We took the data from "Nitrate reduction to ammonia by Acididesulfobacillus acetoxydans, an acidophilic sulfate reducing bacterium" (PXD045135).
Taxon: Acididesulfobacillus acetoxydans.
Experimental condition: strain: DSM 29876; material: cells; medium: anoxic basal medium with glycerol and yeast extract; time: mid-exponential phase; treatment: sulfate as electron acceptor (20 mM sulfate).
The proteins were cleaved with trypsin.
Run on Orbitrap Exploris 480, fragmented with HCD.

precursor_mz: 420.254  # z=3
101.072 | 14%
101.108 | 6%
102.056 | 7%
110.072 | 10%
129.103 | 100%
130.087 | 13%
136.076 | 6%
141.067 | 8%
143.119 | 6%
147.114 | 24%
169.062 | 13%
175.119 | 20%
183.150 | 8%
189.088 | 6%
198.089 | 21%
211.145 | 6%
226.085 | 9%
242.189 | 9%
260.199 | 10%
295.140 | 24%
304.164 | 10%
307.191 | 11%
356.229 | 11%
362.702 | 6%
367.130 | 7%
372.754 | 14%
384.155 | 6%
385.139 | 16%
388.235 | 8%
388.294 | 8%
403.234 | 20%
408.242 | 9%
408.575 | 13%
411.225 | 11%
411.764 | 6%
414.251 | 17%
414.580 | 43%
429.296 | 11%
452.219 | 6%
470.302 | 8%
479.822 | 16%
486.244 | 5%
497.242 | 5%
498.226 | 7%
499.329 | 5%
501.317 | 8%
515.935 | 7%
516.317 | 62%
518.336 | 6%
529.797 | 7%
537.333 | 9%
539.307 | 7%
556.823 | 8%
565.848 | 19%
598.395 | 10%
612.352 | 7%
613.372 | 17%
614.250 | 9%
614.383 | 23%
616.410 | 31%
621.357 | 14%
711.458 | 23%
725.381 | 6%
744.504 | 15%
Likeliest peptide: QGDTLKVEKLK
Estimated probability: 99%
Chemical formula: C55H99N15O18; Explained intensity: 52%; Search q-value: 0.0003; From protein: Large ribosomal subunit protein bL21 (rplU, A0A8S0WKJ6); Location: 16-26; Protein's organism: Acididesulfobacillus acetoxydans; Measured neutral mass: 1257.740 Da; Order not fixed by the main ion series: V7-E8
What each peak is:
mz,ion
101.072,a1
101.108,immonium K
102.056,immonium E
129.103,y1-H2O
130.087,y1-NH3
147.114,y1
169.062,b2-NH3
242.189,y2-H2O
260.199,y2
362.702,b7-H2O(2+)
372.754,y6(2+)
384.155,b4-H2O
385.139,b4-NH3
388.294,y3
414.251,prec-H2O(3+)
414.580,prec-NH3(3+)
429.296,y7(2+)
470.302,LKVE internal
479.822,y8(2+)
497.242,b5-H2O
498.226,b5-NH3
499.329,y4-H2O
537.333,y9(2+)
556.823,b10(2+)
565.848,y10(2+)
598.395,y5-H2O
616.410,y5
725.381,b7-NH3
744.504,y6